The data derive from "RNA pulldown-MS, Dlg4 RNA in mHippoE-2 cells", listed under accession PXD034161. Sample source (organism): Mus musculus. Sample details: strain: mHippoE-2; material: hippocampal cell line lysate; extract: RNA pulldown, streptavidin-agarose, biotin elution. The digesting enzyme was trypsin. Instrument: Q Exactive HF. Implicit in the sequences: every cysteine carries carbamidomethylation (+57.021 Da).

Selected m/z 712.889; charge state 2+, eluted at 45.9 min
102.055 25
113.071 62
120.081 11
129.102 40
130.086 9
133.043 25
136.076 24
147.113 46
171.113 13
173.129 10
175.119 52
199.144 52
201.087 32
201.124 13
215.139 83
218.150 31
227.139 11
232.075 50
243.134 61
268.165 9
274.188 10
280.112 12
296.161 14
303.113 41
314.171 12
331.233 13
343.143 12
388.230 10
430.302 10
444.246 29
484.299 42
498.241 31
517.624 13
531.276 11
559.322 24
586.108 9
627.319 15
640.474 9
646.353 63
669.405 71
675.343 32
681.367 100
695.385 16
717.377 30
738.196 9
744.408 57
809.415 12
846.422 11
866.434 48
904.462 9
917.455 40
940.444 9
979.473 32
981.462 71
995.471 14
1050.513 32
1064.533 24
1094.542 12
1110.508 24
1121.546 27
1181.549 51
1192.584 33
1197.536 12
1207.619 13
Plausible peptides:
1. RPGAALDPGCVIAK, probability 90%
Monoisotopic mass: 1423.7606 Da
Intensity explained: 23%
Source protein: Acetyl-CoA carboxylase 1 (Acaca, Q5SWU9)
Species: Mus musculus
Ion assignments: 129.102 = y(1)-H2O; 130.086 = y(1)-NH3; 133.043 = immonium C(cam); 147.113 = y(1); 201.124 = y(2)-NH3; 218.150 = y(2); 331.233 = y(3); 430.302 = y(4); 498.241 = b(10)^2; 681.367 = b(7); 744.408 = y(7); 995.471 = b(10); 1094.542 = b(11); 1207.619 = b(12)